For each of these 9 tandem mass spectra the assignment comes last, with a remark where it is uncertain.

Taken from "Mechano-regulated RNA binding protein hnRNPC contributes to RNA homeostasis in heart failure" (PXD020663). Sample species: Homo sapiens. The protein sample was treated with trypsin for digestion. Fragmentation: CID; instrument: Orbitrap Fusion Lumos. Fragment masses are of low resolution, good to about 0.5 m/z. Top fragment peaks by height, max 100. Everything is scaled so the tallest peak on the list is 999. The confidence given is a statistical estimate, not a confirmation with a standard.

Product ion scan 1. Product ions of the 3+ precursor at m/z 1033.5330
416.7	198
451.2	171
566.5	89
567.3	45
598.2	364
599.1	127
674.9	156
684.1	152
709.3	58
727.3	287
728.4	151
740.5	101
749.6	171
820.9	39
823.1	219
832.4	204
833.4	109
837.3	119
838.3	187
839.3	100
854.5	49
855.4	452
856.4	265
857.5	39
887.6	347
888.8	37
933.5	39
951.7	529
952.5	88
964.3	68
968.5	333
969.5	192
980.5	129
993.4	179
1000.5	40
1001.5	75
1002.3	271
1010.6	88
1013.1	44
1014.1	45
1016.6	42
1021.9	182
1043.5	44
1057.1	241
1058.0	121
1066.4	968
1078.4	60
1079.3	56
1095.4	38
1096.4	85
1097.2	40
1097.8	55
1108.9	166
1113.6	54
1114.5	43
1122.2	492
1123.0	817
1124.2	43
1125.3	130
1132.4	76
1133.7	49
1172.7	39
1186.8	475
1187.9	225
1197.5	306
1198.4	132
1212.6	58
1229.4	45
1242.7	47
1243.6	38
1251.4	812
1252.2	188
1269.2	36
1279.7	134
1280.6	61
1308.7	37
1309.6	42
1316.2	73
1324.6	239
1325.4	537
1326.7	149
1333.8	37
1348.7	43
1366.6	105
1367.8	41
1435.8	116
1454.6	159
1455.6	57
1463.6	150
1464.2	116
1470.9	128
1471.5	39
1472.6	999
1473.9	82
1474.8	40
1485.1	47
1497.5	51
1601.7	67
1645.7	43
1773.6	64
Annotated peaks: y1 +K[TMTpro] at 451.2, y2 +F at 598.2, y3 +E at 727.3, y4 +Q at 855.4, y5 +I at 968.5, y6 +Q at 1096.4, y7 +T at 1197.5, y8 +Q at 1325.4, y9 +E at 1454.6, y10 +F at 1601.7, b6 at 832.4, b6(2+) at 416.7, b9 +SNV at 1132.4, b10 +F at 1279.7, b11 +S at 1366.6, b11(2+) at 684.1, b12(2+) +M at 749.6, b13(2+) +F at 823.1, b14(2+) +E at 887.6, b15(2+) +Q at 951.7, b16(2+) +T at 1002.3, b17(2+) +Q at 1066.4, b18(2+) +I at 1123.0, b19(2+) +Q at 1186.8, b20(2+) +E at 1251.4, b21(2+) +F at 1324.6, y3-18 at 709.3, y4-18 at 837.3, y4-17 at 838.3, y6-18 at 1078.4, b11-18 at 1348.7, b11-18(2+) at 674.9, b17-18(2+) at 1057.1, b16-17(2+) or b16-18(2+) at 993.4, y2+i at 599.1, y3+i at 728.4, b6+i at 833.4, y4-17+i at 839.3, y4+i at 856.4, y5+i at 969.5, y6+i at 1097.2, y7+i at 1198.4, b10+i at 1280.6, b11+i at 1367.8, y9+i at 1455.6
Putative peptide: [TMTpro]-RAGGAN[Deamidated]SNVFSMFEQTQIQEFK[TMTpro] (prob. 0.80) or [TMTpro]-RAGGANSN[Deamidated]VFSMFEQTQIQEFK[TMTpro] (prob. 0.05)
The doubt is over which residue is modified.
Protein match: Myosin regulatory light chain 2, ventricular/cardiac muscle isoform (MYL2, P10916); Measured neutral mass: 3097.577 Da

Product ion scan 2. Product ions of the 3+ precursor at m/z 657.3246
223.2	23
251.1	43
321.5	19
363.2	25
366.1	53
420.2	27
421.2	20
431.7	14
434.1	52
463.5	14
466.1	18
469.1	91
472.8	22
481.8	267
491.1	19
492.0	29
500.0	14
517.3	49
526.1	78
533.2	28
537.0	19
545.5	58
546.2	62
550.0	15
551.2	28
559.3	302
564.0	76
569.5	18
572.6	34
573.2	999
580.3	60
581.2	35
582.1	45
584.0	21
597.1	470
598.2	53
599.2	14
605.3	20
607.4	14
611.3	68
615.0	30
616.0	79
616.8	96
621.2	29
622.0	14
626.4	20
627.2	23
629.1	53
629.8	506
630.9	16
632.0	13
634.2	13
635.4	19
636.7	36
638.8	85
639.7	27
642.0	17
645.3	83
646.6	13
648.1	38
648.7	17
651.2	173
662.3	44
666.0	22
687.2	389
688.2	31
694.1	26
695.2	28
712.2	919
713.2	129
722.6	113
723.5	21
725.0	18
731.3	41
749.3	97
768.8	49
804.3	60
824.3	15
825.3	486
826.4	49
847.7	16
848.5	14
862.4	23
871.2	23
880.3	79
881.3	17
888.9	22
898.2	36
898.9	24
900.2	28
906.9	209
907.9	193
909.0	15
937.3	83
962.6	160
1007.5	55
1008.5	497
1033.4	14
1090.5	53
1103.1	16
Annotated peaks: y3 +STR at 363.2, y4 +Y at 526.1, y5 +A at 597.1, y6 +N[Deamidated] at 712.2, y7 +L at 825.3, y8(2+) +H at 481.8, y9 +A at 1033.4, y9(2+) at 517.3, y10 +G at 1090.5, y11(2+) +M at 611.3, y14(2+) +VES at 768.8, b1 +[TMTpro]-E at 434.1, b2 +V at 533.2, b3 +E at 662.3, b4 +S at 749.3, b5 +M at 880.3, b6 +G at 937.3, b6(2+) at 469.1, b7 +A at 1008.5, b8(2+) +H at 573.2, b9(2+) +L at 629.8, b10(2+) +N[Deamidated] at 687.2, b11(2+) +A at 722.6, b12(2+) +Y at 804.3, y6-17 at 695.2, b4-18 at 731.3, b5-18 at 862.4, precursor-18(3+) at 651.2, y5+i at 598.2, y6+i at 713.2, y7+i at 826.4, b5+i at 881.3
Putative peptide: [TMTpro]-EVESMGAHLN[Deamidated]AYSTR (prob. 0.98)
Calculated mass: 1968.9536 Da; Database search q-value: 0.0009; Protein match: Cytochrome b-c1 complex subunit 1, mitochondrial (UQCRC1, P31930); Measured neutral mass: 1968.952 Da

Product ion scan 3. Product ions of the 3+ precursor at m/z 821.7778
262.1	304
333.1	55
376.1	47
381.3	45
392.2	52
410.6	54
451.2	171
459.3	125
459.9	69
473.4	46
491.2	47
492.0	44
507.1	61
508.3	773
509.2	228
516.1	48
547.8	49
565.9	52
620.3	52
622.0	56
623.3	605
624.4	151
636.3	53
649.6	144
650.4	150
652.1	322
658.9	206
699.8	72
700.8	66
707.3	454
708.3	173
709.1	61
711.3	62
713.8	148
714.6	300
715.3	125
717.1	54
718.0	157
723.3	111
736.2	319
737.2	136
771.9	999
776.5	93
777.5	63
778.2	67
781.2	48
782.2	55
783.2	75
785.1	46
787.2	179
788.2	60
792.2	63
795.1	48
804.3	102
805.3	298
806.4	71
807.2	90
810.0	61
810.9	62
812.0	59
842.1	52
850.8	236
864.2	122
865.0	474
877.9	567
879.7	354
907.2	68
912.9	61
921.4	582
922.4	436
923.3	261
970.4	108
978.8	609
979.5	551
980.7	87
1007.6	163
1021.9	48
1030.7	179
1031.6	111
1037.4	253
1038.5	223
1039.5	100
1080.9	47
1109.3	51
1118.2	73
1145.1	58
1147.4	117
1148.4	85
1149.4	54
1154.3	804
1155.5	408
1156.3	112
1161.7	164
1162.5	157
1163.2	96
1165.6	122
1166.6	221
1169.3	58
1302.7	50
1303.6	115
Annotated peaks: y1 +K[TMTpro] at 451.2, y2 +G at 508.3, y3 +N[Deamidated] at 623.3, y4 +L at 736.2, y6 +DW at 1037.4, y7 +Q at 1165.6, y8 +H at 1302.7, y8(2+) at 652.1, b1 +[TMTpro]-S at 392.2, b4 +VSE at 707.3, b7 +LPI at 1030.7, b8 +M at 1161.7, b9(2+) +H at 649.6, b10(2+) +Q at 713.8, b11(2+) +D at 771.9, b12(2+) +W at 864.2, b13(2+) +L at 921.4, b14(2+) +N[Deamidated] at 978.8, y7-18 at 1147.4, y2+i at 509.2, y3+i at 624.4, b4+i at 708.3, y4+i at 737.2, b7+i at 1031.6, y7-18+i at 1148.4
Putative peptide: [TMTpro]-SVSELPIMHQDWLN[Deamidated]GK[TMTpro] (prob. 0.99)
Calculated mass: 2462.3125 Da; Measured neutral mass: 2462.312 Da

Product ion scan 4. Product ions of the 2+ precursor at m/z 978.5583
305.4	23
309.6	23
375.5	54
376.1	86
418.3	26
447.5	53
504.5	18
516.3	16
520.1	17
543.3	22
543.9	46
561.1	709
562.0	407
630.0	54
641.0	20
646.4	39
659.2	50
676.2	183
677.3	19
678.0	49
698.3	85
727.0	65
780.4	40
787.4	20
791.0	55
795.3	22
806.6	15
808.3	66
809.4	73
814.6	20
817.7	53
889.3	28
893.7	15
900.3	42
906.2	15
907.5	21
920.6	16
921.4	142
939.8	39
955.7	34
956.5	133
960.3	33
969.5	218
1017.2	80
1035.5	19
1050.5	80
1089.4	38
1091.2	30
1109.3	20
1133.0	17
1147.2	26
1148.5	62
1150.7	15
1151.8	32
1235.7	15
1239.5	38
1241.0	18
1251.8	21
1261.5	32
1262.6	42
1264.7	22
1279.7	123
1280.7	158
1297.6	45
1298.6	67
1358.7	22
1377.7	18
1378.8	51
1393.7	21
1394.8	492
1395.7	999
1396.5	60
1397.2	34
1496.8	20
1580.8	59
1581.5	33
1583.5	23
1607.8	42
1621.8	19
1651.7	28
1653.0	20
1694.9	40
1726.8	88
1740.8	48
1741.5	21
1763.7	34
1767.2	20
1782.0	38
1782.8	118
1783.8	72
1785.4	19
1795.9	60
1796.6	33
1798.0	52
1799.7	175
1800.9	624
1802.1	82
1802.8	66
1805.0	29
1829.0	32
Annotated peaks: y5 at 561.1, y6 +N[Deamidated] at 676.2, b1 +[TMTpro]-A at 376.1, b2 +K[TMTpro] at 808.3, b3 +L at 921.4, b6 +QTE at 1279.7, b7 +N[Deamidated] at 1394.8, b7(2+) at 698.3, b9 +GE at 1580.8, y5-18 at 543.3, y6-17 at 659.2, y8-17 at 889.3, b6-18 at 1261.5, b6-17 at 1262.6, b11-17 at 1763.7, a2 at 780.4, y6+i at 677.3
Putative peptide: [TMTpro]-AK[TMTpro]LQTEN[Deamidated]GELSR isolated at M+1 (prob. 0.90)
Calculated mass: 1954.0981 Da; Protein match: Myosin-7 (MYH7, P12883); Measured neutral mass: 1955.102 Da (M+1 peak)

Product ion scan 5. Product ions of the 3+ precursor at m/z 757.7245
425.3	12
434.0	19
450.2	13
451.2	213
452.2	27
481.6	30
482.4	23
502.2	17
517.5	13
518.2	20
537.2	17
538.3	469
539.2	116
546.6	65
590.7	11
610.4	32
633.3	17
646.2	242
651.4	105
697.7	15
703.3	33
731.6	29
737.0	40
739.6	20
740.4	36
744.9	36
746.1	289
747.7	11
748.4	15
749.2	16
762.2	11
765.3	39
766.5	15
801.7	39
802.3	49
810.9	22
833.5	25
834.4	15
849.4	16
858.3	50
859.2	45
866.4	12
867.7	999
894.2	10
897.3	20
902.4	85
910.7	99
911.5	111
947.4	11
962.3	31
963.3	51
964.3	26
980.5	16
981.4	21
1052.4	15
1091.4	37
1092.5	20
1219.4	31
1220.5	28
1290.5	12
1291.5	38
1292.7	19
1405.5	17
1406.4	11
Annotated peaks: y1 +K[TMTpro] at 451.2, y2 +S at 538.3, y3 +L at 651.4, y4 +N at 765.3, y6 +N[Deamidated]T at 981.4, y7 +A at 1052.4, b6 at 962.3, b7 +E at 1091.4, b8 +Q at 1219.4, b8(2+) at 610.4, b9 +A at 1290.5, b10 +N[Deamidated] at 1405.5, b10(2+) at 703.3, b13(2+) +TNL at 867.7, b14(2+) +S at 910.7, y9-18 at 1291.5, b11-18(2+) at 744.9, b13-18(2+) at 858.3, b9(2+) or y9-18(2+) at 646.2, b14-18(2+) or b14-17(2+) at 902.4, y1+i at 452.2, y2+i at 539.2, y4+i at 766.5, b7+i at 1092.5, b8+i at 1220.5, y9-18+i at 1292.7, b10+i at 1406.4
Putative peptide: [TMTpro]-QAEEAEEQAN[Deamidated]TNLSK[TMTpro] (prob. 0.80) or [TMTpro]-QAEEAEEQ[Deamidated]ANTNLSK[TMTpro] (prob. 0.05) or [TMTpro]-Q[Deamidated]AEEAEEQANTNLSK[TMTpro] (prob. 0.05)
The doubt is over which residue is modified.
Measured neutral mass: 2270.152 Da

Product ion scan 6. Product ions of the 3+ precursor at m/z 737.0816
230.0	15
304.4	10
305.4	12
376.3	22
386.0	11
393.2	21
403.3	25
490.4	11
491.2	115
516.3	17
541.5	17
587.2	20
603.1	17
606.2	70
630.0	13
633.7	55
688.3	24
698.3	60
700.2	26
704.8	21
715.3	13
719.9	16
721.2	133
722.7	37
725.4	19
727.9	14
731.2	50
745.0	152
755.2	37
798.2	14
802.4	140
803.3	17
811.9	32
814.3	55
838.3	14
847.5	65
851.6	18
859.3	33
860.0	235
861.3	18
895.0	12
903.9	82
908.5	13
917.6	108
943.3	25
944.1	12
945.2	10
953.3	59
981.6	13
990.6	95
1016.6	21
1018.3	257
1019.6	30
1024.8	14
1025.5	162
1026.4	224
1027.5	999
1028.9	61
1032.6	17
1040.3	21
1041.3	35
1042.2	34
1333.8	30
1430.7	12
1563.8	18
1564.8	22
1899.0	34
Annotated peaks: y3 +VER at 403.3, y6 +IAI at 700.2, y7 +N at 814.3, y8 +E at 943.3, y9(2+) +K[TMTpro] at 688.3, y10(2+) +L at 745.0, y11(2+) +D at 802.4, y12(2+) +D at 860.0, y13(2+) +N[Deamidated] at 917.6, b1 +[TMTpro]-A at 376.3, b2 +N[Deamidated] at 491.2, b3 +D at 606.2, b4 +D at 721.2, b6(2+) +LK[TMTpro] at 633.7, b7(2+) +E at 698.3, b8(2+) +N at 755.2, b9(2+) +I at 811.9, b10(2+) +A at 847.5, b11(2+) +I at 903.9, b12(2+) +V at 953.3, b13(2+) +E at 1018.3, precursor-18(3+) at 731.2
Putative peptide: [TMTpro]-AN[Deamidated]DDLK[TMTpro]ENIAIVER (prob. 0.99)
Calculated mass: 2208.2247 Da; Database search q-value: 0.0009; Measured neutral mass: 2208.223 Da

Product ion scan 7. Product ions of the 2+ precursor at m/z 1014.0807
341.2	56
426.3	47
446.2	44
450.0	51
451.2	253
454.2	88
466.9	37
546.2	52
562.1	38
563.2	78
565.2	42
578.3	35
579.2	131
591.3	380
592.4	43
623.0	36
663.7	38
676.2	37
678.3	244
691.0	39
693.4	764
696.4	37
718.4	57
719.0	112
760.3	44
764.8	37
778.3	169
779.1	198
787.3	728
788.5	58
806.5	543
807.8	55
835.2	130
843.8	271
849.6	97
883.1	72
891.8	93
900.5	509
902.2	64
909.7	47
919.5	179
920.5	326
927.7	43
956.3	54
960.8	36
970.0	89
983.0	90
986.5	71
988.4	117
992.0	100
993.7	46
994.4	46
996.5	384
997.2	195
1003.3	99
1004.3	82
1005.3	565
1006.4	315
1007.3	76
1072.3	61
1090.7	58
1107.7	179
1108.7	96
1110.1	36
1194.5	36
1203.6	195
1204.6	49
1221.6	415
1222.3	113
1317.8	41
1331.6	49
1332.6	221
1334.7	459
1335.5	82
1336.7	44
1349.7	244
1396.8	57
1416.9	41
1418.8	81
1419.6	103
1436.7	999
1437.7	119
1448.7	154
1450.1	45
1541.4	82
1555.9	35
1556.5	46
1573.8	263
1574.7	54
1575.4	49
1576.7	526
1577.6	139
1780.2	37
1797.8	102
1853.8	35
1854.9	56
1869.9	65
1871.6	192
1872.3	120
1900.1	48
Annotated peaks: y1 +K[TMTpro] at 451.2, y2 +Q at 579.2, y3 +N at 693.4, y4 +I at 806.5, y5 +L at 919.5, y7 +TS at 1107.7, y8 +N at 1221.6, y9 +Q at 1349.7, y10 +S at 1436.7, y10(2+) at 719.0, y11 +H at 1573.8, y11(2+) at 787.3, y12(2+) +L at 843.8, y13(2+) +L at 900.5, b3 +VQL at 341.2, b4 +L at 454.2, b5 +H at 591.3, b6 +S at 678.3, b8 +QN at 920.5, b12 at 1334.7, b13 +N at 1448.7, b14 +Q at 1576.7, y9-17 at 1332.6, y10-18 at 1418.8, y10-17 at 1419.6, y11-18 at 1555.9, a4 at 426.3, y11-18(2+) or a7 at 778.3, y8-18 or b11-18 at 1203.6, precursor-18(2+) at 1005.3, b5+i at 592.4, y7+i at 1108.7, y10+i at 1437.7, y11+i at 1574.7, b14+i at 1577.6
Putative peptide: VQLLHSQNTSLINQK[TMTpro] (prob. 0.99)
Calculated mass: 2026.1496 Da; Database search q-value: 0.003; Measured neutral mass: 2026.147 Da

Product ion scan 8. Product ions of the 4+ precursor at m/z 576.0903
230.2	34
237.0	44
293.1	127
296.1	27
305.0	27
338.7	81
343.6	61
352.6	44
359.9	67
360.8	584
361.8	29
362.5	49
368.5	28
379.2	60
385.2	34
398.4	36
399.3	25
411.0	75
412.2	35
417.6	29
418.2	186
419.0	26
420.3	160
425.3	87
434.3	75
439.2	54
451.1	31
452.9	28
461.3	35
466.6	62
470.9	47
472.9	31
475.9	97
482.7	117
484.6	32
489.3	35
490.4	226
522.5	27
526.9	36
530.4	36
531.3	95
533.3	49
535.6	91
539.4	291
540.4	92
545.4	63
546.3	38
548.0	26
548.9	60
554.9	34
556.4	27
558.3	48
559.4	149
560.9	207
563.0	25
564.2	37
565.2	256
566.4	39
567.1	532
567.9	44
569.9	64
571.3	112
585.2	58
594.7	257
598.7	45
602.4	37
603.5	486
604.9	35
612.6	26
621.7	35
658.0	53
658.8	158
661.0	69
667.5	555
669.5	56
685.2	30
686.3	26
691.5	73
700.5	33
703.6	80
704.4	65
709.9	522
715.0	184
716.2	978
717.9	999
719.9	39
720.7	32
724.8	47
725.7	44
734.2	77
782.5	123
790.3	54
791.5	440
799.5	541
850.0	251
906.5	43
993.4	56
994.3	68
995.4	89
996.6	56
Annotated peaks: y3(2+) +LK[TMTpro]R at 360.8, y4(2+) +D at 418.2, y5(2+) +E at 482.7, y6(2+) +L at 539.4, y8(2+) +QQ at 667.5, y9(2+) +T at 717.9, y10(2+) +Y at 799.5, y11(2+) +T at 850.0, y11(3+) at 567.1, b2 +GK[TMTpro] at 490.4, b11(2+) at 791.5, b13(3+) +LK[TMTpro] at 709.9, b11-18(2+) at 782.5, b3 or y7(2+) at 603.5
Putative peptide: GK[TMTpro]LTYTQQLEDLK[TMTpro]R (prob. 0.99)
Calculated mass: 2300.3349 Da; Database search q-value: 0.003; Protein match: Myosin-7 (MYH7, P12883); Measured neutral mass: 2300.332 Da

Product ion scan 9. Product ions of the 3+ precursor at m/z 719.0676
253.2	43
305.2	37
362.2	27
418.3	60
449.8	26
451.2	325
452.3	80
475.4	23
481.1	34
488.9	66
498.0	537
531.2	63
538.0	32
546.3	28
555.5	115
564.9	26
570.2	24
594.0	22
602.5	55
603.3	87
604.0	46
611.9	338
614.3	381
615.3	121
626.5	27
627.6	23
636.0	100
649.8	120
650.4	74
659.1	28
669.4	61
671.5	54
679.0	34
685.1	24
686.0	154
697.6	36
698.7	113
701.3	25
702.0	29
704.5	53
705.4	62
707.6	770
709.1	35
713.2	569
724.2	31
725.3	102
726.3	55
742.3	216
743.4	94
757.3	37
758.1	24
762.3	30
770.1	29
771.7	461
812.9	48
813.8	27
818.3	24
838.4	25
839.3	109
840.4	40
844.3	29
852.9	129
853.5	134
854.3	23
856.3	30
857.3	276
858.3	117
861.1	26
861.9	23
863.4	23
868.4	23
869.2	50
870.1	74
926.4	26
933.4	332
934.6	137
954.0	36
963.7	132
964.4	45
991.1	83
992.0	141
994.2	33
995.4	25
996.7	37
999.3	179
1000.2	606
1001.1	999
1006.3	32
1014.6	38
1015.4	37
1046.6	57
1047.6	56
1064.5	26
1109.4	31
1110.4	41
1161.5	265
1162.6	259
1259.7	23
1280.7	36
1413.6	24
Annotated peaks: y1 +K[TMTpro] at 451.2, y2 +Y at 614.3, y3 +Q at 742.3, y4 +N[Deamidated] at 857.3, y5(2+) +H at 498.0, y6 +D at 1109.4, y6(2+) at 555.5, y7(2+) +I at 611.9, y11(2+) at 812.9, b1 +[TMTpro]-L at 418.3, b2 +L at 531.2, b4 +SS at 705.4, b6 +LD at 933.4, b7 +I at 1046.6, b8 +D at 1161.5, b9(2+) +H at 649.8, b10 +N[Deamidated] at 1413.6, b10(2+) at 707.6, b11(2+) +Q at 771.7, b12(2+) +Y at 852.9, y3-17 at 725.3, y4-18 at 839.3, y7-17(2+) or y7-18(2+) at 603.3, b10-17(2+) or b10-18(2+) at 698.7, precursor-18(3+) at 713.2, y1+i at 452.3, y2+i at 615.3, y3-17+i at 726.3, y3+i at 743.4, y4+i at 858.3, b6+i at 934.6
Putative peptide: [TMTpro]-LLSSLDIDHN[Deamidated]QYK[TMTpro] (prob. 0.98)
Calculated mass: 2154.1818 Da; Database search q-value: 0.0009; Measured neutral mass: 2154.181 Da